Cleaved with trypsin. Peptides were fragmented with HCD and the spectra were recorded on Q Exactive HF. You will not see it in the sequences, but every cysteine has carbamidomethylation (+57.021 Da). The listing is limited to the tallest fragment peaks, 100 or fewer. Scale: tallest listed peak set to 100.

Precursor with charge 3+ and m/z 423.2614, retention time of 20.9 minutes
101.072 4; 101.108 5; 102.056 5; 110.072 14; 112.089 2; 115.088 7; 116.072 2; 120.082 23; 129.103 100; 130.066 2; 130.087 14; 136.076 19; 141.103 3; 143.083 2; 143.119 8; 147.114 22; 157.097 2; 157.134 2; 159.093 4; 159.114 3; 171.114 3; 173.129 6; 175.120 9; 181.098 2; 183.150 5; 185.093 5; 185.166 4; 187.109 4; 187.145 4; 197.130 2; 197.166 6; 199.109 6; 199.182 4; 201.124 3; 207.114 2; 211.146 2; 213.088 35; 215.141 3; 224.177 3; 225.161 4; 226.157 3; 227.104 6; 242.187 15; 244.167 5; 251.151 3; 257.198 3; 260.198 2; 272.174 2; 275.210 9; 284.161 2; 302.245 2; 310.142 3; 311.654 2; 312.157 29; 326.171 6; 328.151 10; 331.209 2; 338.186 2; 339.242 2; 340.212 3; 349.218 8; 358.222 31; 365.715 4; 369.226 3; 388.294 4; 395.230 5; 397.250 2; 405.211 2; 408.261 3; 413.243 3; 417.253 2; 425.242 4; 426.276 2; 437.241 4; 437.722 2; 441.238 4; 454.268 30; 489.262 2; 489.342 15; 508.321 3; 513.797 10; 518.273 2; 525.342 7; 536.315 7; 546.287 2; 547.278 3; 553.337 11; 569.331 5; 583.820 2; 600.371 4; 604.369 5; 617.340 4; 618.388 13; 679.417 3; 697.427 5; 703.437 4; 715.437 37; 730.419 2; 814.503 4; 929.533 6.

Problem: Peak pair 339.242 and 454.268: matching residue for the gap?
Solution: A difference of 115.026 is observed; it matches aspartate (D), residue mass 115.027.

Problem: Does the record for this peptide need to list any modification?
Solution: None to report.

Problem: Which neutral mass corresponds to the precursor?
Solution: Subtract 1.00728 from the m/z and multiply the result by 3: 1266.762 Da.

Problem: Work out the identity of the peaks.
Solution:
| m/z | ion |
|---|---|
| 147.114 | y1 +K |
| 275.210 | y2 +K |
| 388.294 | y3 +L |
| 489.342 | y4 +T |
| 618.388 | y5 +E |
| 715.437 | y6 +P |
| 358.222 | y6^2 |
| 814.503 | y7 +V |
| 929.533 | y8 +D |
| 513.797 | y9^2 +P |
| 242.187 | b2 +KL |
| 339.242 | b3 +P |
| 454.268 | b4 +D |
| 553.337 | b5 +V |
| 129.103 | y1-H2O |
| 130.087 | y1-NH3 |
| 257.198 | y2-H2O |
| 600.371 | y5-H2O |
| 697.427 | y6-H2O |
| 349.218 | y6-H2O^2 |
| 224.177 | b2-H2O |
| 225.161 | b2-NH3 |
| 437.241 | b4-NH3 |
| 536.315 | b5-NH3 |
| 101.108 | a1 |
| 426.276 | a4 |
| 525.342 | a5 |
| 417.253 | prec-H2O^3 |
| 310.142 | int(PET-H2O) |
| 312.157 | int(PDV) |
| 326.171 | int(LPD) |
| 328.151 | int(PET) |
| 425.242 | int(LPDV) |
| 441.238 | int(PETL) |
| 569.331 | int(PETLK) |
| 102.056 | Imm-E |

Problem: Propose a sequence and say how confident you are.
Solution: KLPDVPETLKK, 99%

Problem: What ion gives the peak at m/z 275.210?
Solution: Identity of m/z 275.210: y2 - the last 2 residues (KK), charge 1+.

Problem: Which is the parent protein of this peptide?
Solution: Large ribosomal subunit protein uL30 (RPL7, A0A3Q2IA43), residues 23 to 33.

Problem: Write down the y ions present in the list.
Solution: y1, y2, y3, y4, y5, y6, y7, y8 and y9.

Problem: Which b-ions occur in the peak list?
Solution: b2, b3, b4 and b5.